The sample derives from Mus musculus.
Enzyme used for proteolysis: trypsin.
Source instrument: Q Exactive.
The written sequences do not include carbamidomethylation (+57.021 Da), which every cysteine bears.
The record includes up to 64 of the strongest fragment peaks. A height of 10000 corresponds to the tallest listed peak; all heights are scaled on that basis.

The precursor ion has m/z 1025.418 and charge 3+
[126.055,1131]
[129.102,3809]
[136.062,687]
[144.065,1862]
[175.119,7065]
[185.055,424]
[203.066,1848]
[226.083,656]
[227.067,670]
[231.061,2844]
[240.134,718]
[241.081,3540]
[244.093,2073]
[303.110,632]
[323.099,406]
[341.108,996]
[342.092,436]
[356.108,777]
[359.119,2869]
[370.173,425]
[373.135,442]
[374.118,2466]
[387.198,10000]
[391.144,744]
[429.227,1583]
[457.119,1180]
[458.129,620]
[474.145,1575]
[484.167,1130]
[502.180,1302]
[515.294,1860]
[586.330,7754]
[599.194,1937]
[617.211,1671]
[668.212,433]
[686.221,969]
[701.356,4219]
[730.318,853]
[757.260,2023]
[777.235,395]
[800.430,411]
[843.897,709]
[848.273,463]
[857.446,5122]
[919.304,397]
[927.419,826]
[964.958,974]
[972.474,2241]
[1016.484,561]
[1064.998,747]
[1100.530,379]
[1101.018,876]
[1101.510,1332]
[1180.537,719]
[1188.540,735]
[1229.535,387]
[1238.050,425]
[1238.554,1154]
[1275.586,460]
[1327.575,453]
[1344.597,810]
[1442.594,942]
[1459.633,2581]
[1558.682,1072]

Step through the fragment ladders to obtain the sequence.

The precursor appears at m/z 1025.418 with charge 3+; its neutral mass is 3073.232 Da.

y-ion series, C-terminus onward, starting at 19.018 (water plus a proton):
y1 175.119: +156.101 = R
y3 387.198: +212.079 = a gap that fits D + P (order open)
y4 515.294: +128.096 = K
y5 586.330: +71.036 = A
y6 701.356: +115.026 = D
y7 800.430: +99.074 = V
y8 857.446: +57.016 = G
y9 972.474: +115.028 = D
y10 1101.510: +129.036 = E
y11 1188.540: +87.030 = S
y12 1275.586: +87.046 = S
y13 1442.594: +167.008 = S(+79.97)
Between the last y ion and the whole peptide (MH+): 1631.65 = a gap, not read here

b ions in order from the N-terminus, measured from a proton (1.007):
b1 144.065: +143.058 = T with the terminal +42.01
b3 374.118: +230.053 = a mass that would fit D + D
b4 502.180: +128.062 = Q
b5 617.211: +115.031 = D
b6 777.235: +160.024 = C(+57.02)
b7 848.273: +71.038 = A
b8 919.304: +71.031 = A

Given the precursor mass, the b ion at 919.304 and the y ion at 1442.594 break bonds that are 713.35 apart: a gap, not read here

Sequence with mass gaps: [Acetyl]-T[230.053]QDCAA[713.35]S[Phospho]SSEDGVDAK[212.079]R.

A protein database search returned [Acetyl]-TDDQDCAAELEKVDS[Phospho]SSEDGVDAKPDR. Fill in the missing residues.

DD accounts for the 230.053 gap (calc. 230.054).
ELEKVD accounts for the 713.35 gap (calc. 713.360).
PD accounts for the 212.079 gap (calc. 212.080).
Peptide mass: 3073.234 Da (calculated).

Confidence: 85%
Other candidates: [Acetyl]-TDDQDCAAELEKVDSS[Phospho]SEDGVDAKPDR (prob. 10%)
Peak annotations (first sequence): 144.065 (b1), 175.119 (y1), 203.066 (int DD-CO), 231.061 (int DD), 241.081 (b2-H2O), 244.093 (int DQ), 303.110 (int CAA), 356.108 (b3-H2O), 359.119 (int DDQ), 370.173 (y3-NH3), 374.118 (b3), 387.198 (y3), 429.227 (y8 2+), 474.145 (int DDQD), 484.167 (b4-H2O), 502.180 (b4), 515.294 (y4), 586.330 (y5), 599.194 (b5-H2O), 617.211 (b5), 701.356 (y6), 730.318 (y14-H3PO4 2+), 777.235 (b6), 800.430 (y7), 843.897 (y16-H3PO4 2+), 848.273 (b7), 857.446 (y8), 919.304 (b8), 964.958 (y18-H3PO4 2+), 972.474 (y9), 1064.998 (y20-H3PO4 2+), 1100.530 (y21-H3PO4 2+), 1101.510 (y10), 1180.537 (y22-H3PO4 2+), 1188.540 (y11), 1229.535 (y22 2+), 1238.050 (y23-H3PO4 2+), 1238.554 (y23-H3PO4 2+ iso1), 1275.586 (y12), 1344.597 (y13-H3PO4), 1442.594 (y13), 1459.633 (y14-H3PO4), 1558.682 (y15-H3PO4)